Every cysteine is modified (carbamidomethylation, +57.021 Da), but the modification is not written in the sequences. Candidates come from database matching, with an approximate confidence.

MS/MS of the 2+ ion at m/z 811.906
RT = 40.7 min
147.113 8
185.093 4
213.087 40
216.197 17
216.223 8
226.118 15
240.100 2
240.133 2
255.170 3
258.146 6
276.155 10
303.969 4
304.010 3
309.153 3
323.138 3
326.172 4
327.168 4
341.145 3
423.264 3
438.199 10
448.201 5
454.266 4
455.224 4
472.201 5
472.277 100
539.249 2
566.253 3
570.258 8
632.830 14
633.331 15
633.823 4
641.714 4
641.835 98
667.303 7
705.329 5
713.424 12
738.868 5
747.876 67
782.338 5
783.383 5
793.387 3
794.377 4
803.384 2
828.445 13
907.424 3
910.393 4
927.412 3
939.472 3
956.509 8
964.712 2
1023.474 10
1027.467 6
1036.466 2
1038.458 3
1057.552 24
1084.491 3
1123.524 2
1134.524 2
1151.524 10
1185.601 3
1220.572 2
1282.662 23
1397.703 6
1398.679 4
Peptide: GAPDPQTQDAGIPVEK
Conf.: 0.99
Intensity explained: 81%; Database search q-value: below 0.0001; Protein: NAD-dependent protein deacylase sirtuin-5, mitochondrial (SIRT5, Q3ZBQ0); Residues: 188-203; Species: Bos taurus; Observed mass: 1621.797 Da; Order taken from the database: A10-G11, P13-V14
Peak identities:
y1: 147.11
int PD-CO: 185.09
int PD: 213.09
b3: 226.12
y2-H2O: 258.15
y2: 276.16
int PQT-H2O: 309.15
b4-H2O: 323.14
int PVE: 326.17
int PQT: 327.17
b4: 341.15
b5: 438.20
y4-H2O: 454.27
int PQTQ: 455.22
y4: 472.28
int PDPQT: 539.25
b6: 566.25
y12-H2O 2+: 632.83
y12-NH3 2+: 633.33
y12 2+: 641.84
b7: 667.30
y7: 713.42
y14-H2O 2+: 738.87
y14 2+: 747.88
y15 2+: 783.38
p-NH3 2+: 803.38
y8: 828.45
b9: 910.39
y9-NH3: 939.47
y9: 956.51
b11: 1038.46
y10: 1057.55
b12: 1151.52
y11: 1185.60
y12: 1282.66
y13: 1397.70

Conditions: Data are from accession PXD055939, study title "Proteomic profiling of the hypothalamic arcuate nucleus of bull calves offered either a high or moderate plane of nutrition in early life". This one is from Bos taurus. Sample conditions: material: hypothalamic arcuate nucleus. Proteolysis: trypsin. Mass spectrometer: Q Exactive HF. Fragmentation method: HCD.